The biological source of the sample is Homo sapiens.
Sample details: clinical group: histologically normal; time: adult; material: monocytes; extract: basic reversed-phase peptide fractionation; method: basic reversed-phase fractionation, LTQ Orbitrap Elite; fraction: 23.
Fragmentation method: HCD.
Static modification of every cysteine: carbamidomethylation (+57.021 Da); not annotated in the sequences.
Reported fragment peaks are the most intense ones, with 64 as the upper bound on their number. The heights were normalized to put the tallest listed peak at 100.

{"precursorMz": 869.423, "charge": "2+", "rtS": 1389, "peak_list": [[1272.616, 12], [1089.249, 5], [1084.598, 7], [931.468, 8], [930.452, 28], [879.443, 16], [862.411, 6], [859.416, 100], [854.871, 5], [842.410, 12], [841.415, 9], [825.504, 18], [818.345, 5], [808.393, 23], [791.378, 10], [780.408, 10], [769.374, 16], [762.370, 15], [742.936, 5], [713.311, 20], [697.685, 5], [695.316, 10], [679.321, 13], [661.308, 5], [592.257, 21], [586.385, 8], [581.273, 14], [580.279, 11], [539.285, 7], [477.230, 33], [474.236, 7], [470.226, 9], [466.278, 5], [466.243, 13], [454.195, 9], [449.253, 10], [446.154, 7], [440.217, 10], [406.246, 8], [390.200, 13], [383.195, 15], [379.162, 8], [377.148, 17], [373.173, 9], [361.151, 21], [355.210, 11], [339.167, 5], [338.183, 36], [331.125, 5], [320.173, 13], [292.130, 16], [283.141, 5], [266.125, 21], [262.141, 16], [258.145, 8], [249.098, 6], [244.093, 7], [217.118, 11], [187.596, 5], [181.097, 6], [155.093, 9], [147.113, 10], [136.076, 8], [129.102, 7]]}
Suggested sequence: SLHQDNLAPGLDSQDK (confidence 0.99)
Chemical formula: C72H116N22O28
Intensity explained: 61%
Cleavages seen: 13 of 15
Protein match: Zinc finger and BTB domain-containing protein 7B (ZBTB7B, O15156)
Organism: Homo sapiens
Explained peaks: 129.102 (y1-H2O) | 147.113 (y1) | 244.093 (internal QD) | 262.141 (y2) | 266.125 (internal HQ) | 320.173 (b3-H2O) | 331.125 (internal DSQ) | 338.183 (b3) | 373.173 (y3-NH3) | 383.195 (internal PGLD) | 390.200 (y3) | 440.217 (b8++) | 446.154 (internal DSQD) | 466.243 (b4) | 470.226 (internal PGLDS) | 477.230 (y4) | 581.273 (b5) | 592.257 (y5) | 695.316 (b6) | 762.370 (y7) | 769.374 (y14++) | 791.378 (b7-NH3) | 808.393 (b7) | 841.415 (y8-H2O) | 859.416 (y8) | 862.411 (b8-NH3) | 879.443 (b8) | 930.452 (y9) | 1272.616 (y12)